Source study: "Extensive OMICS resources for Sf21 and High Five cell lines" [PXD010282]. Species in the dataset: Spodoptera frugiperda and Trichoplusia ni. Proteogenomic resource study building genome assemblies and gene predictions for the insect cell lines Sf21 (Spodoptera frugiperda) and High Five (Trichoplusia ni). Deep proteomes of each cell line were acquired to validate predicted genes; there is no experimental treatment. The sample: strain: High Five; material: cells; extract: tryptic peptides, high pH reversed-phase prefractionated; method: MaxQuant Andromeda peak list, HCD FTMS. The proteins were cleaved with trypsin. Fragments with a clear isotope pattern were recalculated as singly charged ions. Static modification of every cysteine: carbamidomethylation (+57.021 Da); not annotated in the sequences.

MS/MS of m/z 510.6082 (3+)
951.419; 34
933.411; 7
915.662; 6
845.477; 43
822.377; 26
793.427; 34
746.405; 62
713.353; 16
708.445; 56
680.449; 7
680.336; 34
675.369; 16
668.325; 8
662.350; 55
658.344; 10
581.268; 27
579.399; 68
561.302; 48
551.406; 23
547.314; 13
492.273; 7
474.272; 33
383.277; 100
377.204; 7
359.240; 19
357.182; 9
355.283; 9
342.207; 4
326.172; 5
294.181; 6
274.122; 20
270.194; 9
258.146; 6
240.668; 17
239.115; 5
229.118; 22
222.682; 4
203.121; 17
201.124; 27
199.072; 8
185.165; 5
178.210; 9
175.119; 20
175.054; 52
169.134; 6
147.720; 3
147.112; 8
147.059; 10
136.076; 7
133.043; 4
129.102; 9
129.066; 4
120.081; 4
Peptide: RLIPVECTSDALR
How sure: more likely than not, 65%
Other possibilities: RLLPVECTSDALR (less likely, 35%)
I/L variants: identical fragment masses.
Assigned peaks (first sequence):
383.277,b3
579.399,b5
708.445,b6
662.350,y6
561.302,y5
951.419,y8
474.272,y4
201.124,int(VE-CO)
822.377,y7
551.406,a5
229.118,int(VE)
175.119,y1
359.240,y3
240.668,b4²⁺
355.283,a3
270.194,b2
680.449,a6
933.411,y8-H2O
326.172,int(PVE)
133.043,C(cam) immonium